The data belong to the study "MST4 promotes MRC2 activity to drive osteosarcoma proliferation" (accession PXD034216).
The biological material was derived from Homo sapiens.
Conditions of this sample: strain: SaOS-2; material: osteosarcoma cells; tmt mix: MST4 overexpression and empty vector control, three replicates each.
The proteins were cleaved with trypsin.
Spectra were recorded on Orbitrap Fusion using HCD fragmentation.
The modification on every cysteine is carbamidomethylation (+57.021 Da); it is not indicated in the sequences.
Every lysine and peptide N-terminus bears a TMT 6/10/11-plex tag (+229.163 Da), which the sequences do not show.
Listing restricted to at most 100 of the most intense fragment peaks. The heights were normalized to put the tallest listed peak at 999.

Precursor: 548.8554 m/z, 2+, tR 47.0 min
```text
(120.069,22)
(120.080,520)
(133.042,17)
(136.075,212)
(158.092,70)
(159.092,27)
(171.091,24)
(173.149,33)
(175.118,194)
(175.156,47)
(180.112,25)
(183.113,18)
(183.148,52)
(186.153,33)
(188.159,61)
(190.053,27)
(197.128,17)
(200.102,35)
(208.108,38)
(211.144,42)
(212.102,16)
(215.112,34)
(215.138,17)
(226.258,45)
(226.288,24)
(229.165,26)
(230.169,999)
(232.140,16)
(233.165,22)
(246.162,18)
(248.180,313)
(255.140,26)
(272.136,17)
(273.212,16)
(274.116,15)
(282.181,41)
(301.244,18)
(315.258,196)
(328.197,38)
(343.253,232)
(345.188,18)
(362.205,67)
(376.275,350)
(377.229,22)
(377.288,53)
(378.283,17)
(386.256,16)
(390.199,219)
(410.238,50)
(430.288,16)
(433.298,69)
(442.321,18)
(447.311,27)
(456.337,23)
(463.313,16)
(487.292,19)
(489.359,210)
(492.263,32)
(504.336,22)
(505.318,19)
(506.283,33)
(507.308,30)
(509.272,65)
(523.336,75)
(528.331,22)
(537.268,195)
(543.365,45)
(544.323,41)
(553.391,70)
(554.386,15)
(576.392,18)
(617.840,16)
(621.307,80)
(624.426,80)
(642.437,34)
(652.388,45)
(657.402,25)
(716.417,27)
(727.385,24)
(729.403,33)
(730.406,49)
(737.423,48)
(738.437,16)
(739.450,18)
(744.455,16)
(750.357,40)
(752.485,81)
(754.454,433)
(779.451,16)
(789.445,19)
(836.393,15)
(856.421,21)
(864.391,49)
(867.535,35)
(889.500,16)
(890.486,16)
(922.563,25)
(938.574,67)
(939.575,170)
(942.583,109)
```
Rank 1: LPLAQLGR 0.99
Modified residues: only the fixed ones
Formula: C47[13C]4H90N13[15N]O12
Calculated mass: 1095.6967 Da
Backbone bonds with an ion: 7 of 7
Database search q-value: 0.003
Protein: WD repeat-containing protein 25 (WDR25, Q64LD2)
Organism: Homo sapiens
Order not shown by the fragments: none
Annotated peaks:
ion	m/z
y1 +R	175.118
y2 +G	232.140
y5 +AQL	544.323
y6 +L	657.402
y7 +P	754.454
b1 +L	343.253
b3 +PL	553.391
b4 +A	624.426
b5 +Q	752.485
y1-NH3	158.092
y2-NH3	215.112
y3-NH3	328.197
y7-NH3	737.423
a1	315.258
internal PLA	282.181
internal PLAQ	410.238
cleaved tag	230.169